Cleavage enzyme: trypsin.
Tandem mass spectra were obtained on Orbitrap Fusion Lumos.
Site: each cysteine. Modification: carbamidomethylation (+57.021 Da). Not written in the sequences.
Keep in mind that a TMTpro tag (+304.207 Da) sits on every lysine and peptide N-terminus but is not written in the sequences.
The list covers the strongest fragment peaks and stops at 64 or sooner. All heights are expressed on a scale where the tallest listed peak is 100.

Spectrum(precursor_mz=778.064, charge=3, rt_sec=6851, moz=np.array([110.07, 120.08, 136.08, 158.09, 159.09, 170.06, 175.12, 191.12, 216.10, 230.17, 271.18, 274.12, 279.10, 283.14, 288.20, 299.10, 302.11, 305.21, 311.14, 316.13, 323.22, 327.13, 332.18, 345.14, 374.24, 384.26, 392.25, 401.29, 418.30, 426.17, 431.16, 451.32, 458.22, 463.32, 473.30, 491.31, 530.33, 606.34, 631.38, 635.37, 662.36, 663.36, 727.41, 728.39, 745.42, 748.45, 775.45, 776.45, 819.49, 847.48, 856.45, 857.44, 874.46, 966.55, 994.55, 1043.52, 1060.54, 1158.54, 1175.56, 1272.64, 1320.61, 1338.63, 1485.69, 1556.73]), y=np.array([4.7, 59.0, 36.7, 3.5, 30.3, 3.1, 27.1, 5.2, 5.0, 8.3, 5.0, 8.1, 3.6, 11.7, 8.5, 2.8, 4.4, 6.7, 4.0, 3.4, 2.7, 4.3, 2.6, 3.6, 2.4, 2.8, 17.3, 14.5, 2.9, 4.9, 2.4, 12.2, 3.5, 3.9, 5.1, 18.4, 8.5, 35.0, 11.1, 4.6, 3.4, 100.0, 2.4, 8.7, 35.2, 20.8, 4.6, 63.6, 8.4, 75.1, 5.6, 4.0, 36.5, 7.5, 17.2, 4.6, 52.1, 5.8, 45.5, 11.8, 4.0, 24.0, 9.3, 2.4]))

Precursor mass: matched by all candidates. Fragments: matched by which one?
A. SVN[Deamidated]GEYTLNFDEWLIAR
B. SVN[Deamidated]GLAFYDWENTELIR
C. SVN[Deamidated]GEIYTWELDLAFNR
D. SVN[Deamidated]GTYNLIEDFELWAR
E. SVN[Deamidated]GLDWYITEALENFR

B, namely SVN[Deamidated]GLAFYDWENTELIR.

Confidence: 99%
Peak labels: 175.12 = y1 | 288.20 = y2 | 401.29 = y3 | 530.33 = y4 | 631.38 = y5 | 745.42 = y6 | 874.46 = y7 | 1060.54 = y8 | 1175.56 = y9 | 1338.63 = y10 | 1485.69 = y11 | 1556.73 = y12 | 392.25 = b1 | 491.31 = b2 | 606.34 = b3 | 663.36 = b4 | 776.45 = b5 | 847.48 = b6 | 994.55 = b7 | 1272.64 = b9 | 158.09 = y1-NH3 | 271.18 = y2-NH3 | 384.26 = y3-NH3 | 727.41 = y6-H2O | 728.39 = y6-NH3 | 856.45 = y7-H2O | 857.44 = y7-NH3 | 1043.52 = y8-NH3 | 1158.54 = y9-NH3 | 1320.61 = y10-H2O | 473.30 = b2-H2O | 463.32 = a2 | 635.37 = a4 | 748.45 = a5 | 819.49 = a6 | 966.55 = a7 | 216.10 = internal-NT | 274.12 = internal-DW-CO | 279.10 = internal-YD | 283.14 = internal-FY-CO | 302.11 = internal-DW | 311.14 = internal-FY | 316.13 = internal-WE | 327.13 = internal-ENT-H2O | 345.14 = internal-ENT | 426.17 = internal-FYD | 431.16 = internal-DWE | 458.22 = internal-NTEL | 120.08 = immonium F | 136.08 = immonium Y | 159.09 = immonium W | 305.21 = tag ion